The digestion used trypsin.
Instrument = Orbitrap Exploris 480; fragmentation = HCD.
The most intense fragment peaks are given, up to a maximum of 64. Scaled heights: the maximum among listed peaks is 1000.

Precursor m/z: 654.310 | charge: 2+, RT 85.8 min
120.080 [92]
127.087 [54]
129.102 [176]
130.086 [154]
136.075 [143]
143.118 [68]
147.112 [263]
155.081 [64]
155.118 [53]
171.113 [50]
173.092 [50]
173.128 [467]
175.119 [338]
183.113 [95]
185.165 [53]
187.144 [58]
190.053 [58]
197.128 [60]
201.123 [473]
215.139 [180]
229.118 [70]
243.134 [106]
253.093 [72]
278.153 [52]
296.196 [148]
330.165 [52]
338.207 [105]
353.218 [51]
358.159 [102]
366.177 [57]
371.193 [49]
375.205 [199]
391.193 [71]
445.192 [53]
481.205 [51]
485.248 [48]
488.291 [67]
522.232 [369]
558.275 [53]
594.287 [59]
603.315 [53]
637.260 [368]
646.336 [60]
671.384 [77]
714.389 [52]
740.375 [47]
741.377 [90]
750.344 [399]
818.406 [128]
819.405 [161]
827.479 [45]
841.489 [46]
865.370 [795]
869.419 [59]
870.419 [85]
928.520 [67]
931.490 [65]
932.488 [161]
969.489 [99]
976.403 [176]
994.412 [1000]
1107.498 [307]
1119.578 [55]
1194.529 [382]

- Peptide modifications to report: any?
  No modification to report.

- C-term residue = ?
  That is arginine (R).

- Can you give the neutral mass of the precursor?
  It comes to 1306.605 Da, via (m/z − 1.00728) × 2.

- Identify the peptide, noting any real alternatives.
  1) LSIEDIDMTDR, 99%

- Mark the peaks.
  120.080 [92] unassigned
127.087 [54] unassigned
129.102 [176] unassigned
130.086 [154] unassigned
136.075 [143] unassigned
143.118 [68] unassigned
147.112 [263] unassigned
155.081 [64] unassigned
155.118 [53] unassigned
171.113 [50] unassigned
173.092 [50] unassigned
173.128 [467] a2
175.119 [338] y1
183.113 [95] b2-H2O
185.165 [53] unassigned
187.144 [58] unassigned
190.053 [58] unassigned
197.128 [60] unassigned
201.123 [473] b2
215.139 [180] internal-IE-CO
229.118 [70] internal-DI
243.134 [106] internal-IE
253.093 [72] unassigned
278.153 [52] unassigned
296.196 [148] b3-H2O
330.165 [52] internal-SIE
338.207 [105] unassigned
353.218 [51] unassigned
358.159 [102] internal-IED
366.177 [57] unassigned
371.193 [49] unassigned
375.205 [199] unassigned
391.193 [71] y3
445.192 [53] internal-SIED
481.205 [51] unassigned
485.248 [48] unassigned
488.291 [67] unassigned
522.232 [369] y4
558.275 [53] b5
594.287 [59] unassigned
603.315 [53] unassigned
637.260 [368] y5
646.336 [60] unassigned
671.384 [77] unassigned
714.389 [52] unassigned
740.375 [47] unassigned
741.377 [90] unassigned
750.344 [399] y6
818.406 [128] unassigned
819.405 [161] unassigned
827.479 [45] unassigned
841.489 [46] unassigned
865.370 [795] y7
869.419 [59] unassigned
870.419 [85] unassigned
928.520 [67] unassigned
931.490 [65] unassigned
932.488 [161] unassigned
969.489 [99] unassigned
976.403 [176] y8-H2O
994.412 [1000] y8
1107.498 [307] y9
1119.578 [55] unassigned
1194.529 [382] y10